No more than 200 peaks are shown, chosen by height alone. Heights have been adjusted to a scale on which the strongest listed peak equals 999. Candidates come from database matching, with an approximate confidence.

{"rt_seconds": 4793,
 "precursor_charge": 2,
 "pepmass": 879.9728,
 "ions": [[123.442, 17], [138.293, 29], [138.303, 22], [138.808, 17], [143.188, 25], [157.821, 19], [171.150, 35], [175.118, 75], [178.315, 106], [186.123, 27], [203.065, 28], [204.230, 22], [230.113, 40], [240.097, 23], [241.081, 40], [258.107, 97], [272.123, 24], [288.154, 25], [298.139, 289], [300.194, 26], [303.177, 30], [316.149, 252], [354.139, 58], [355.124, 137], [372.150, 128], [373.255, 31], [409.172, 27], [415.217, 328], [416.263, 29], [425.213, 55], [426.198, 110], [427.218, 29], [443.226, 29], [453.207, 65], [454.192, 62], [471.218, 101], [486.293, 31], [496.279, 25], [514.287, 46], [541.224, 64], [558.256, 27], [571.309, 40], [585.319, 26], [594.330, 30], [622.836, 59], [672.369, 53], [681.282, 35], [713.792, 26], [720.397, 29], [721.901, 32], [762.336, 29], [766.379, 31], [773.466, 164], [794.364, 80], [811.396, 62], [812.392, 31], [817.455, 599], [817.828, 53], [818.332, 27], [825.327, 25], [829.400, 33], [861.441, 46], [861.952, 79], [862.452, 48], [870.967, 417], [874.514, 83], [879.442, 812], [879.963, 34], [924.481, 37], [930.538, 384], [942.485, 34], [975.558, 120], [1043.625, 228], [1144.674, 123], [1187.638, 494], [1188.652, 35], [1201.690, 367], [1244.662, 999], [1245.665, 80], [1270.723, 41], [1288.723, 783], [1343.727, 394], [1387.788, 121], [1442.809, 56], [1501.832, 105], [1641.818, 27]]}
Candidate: QENVSGTILPAFEVVR, probability 0.99
Molecular formula: C78H127N21O25
Monoisotopic mass: 1757.9312 Da
Mass error: -0.1 ppm
Backbone bonds with an ion: 11 of 15
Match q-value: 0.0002
Precursor neutral mass: 1757.931 Da
Matched peaks: 1288.723 -> y12 | 817.455 -> y7 | 870.967 -> parent-H2O++ | 930.538 -> y8 | 1201.690 -> y11 | 1043.625 -> y9 | 355.124 -> b3-NH3 | 372.150 -> b3 | 1144.674 -> y10 | 1387.788 -> y13 | 1501.832 -> y14 | 471.218 -> b4 | 258.107 -> b2 | 175.118 -> y1 | 453.207 -> b4-H2O | 541.224 -> b5-NH3 | 811.396 -> b8-H2O | 454.192 -> b4-NH3 | 354.139 -> b3-H2O | 1270.723 -> y12-H2O | 241.081 -> b2-NH3 | 230.113 -> a2 | 924.481 -> b9-H2O | 942.485 -> b9 | 829.400 -> b8 | 812.392 -> b8-H2O isotope | 373.255 -> y3 | 720.397 -> y6 | 443.226 -> a4 | 558.256 -> b5 | 240.097 -> b2-H2O

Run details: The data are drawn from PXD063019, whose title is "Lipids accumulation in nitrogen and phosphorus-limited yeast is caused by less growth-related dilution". The study's record names Yarrowia lipolytica and Rhodotorula toruloides. Recorded for this sample: strain: IFO0880; material: cells; method: label-free data-dependent acquisition, Orbitrap Fusion Lumos. Protein digestion was performed with trypsin. Fragmentation was carried out by HCD.